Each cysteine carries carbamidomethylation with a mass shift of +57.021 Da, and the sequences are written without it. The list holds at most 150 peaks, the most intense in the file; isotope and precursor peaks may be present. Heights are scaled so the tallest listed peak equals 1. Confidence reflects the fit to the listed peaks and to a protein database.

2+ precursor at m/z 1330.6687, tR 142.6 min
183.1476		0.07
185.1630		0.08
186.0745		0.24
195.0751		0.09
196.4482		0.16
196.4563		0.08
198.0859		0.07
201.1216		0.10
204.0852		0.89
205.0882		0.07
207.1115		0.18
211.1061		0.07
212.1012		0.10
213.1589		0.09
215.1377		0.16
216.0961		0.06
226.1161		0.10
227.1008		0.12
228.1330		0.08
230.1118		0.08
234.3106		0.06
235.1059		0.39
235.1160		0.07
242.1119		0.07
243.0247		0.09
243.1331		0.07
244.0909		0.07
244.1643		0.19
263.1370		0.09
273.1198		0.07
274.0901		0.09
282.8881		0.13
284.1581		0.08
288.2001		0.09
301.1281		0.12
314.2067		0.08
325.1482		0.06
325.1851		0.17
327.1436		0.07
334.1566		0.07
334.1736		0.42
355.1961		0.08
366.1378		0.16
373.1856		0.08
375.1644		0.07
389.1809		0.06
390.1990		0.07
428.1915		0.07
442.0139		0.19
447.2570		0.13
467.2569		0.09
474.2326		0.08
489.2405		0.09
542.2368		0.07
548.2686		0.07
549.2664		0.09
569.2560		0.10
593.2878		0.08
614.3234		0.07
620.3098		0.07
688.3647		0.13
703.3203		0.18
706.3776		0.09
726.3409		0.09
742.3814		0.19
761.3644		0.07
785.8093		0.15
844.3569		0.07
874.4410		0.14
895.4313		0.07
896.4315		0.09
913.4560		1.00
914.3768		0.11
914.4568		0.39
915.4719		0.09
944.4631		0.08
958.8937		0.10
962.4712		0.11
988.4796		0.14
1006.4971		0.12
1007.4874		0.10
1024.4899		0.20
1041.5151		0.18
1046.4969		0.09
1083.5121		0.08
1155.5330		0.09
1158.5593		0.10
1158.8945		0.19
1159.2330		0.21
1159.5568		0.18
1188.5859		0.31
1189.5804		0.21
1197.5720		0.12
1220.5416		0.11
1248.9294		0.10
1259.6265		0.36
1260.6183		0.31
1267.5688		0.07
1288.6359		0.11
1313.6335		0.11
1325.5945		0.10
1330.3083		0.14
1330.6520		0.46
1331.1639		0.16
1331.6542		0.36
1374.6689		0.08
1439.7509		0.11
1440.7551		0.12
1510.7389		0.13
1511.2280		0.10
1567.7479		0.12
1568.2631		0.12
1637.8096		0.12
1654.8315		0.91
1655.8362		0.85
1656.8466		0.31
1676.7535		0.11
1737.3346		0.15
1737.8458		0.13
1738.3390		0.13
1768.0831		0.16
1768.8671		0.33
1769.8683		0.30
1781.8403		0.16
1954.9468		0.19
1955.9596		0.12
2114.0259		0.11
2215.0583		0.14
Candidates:
1. AYVITGTWNPNLAAFQPLNEDTPK, 0.99
Mods: none | Theoretical neutral mass: 2659.3282 Da | Precursor error: -2.0 ppm | Bonds covered: 12 of 23 | From protein: RAB GTPase activating protein 1 like (RABGAP1L, A0A671V5M0) | Location: 345-368 | Species: Sparus aurata | Neutral mass: 2659.323 Da | Order not shown by the fragments: A1-Y2, T5-T7, P10-A13, P17-L18, N19-T22, P23-K24
Labelled peaks:
207.1115  a2
235.1059  b2
244.1643  y2
314.2067  VIT internal
325.1851  PNL internal
334.1736  b3
373.1856  FQP internal
447.2570  b4
467.2569  PNLAA internal
569.2560  PLNED internal
614.3234  PNLAAF internal
688.3647  b7-H2O
703.3203  y6
706.3776  b7
874.4410  b8-H2O
896.4315  y8-NH3
913.4560  y8
914.4568  y8 13C
988.4796  b9-H2O
1006.4971  b9
1024.4899  y9-NH3
1041.5151  y9
1188.5859  y10
1189.5804  y10 13C
1259.6265  y11
1313.6335  b12-NH3
1637.8096  y15-NH3
1654.8315  y15
1655.8362  y15 13C
1656.8466  y15 13C2
1768.8671  y16
1769.8683  y16 13C
1954.9468  y17
1955.9596  y17 13C

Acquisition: Sampled organism(s): Sparus aurata. Sample details: material: skin mucus; treatment: hypoxia. Digestion enzyme: trypsin. Analysis was carried out on Q Exactive.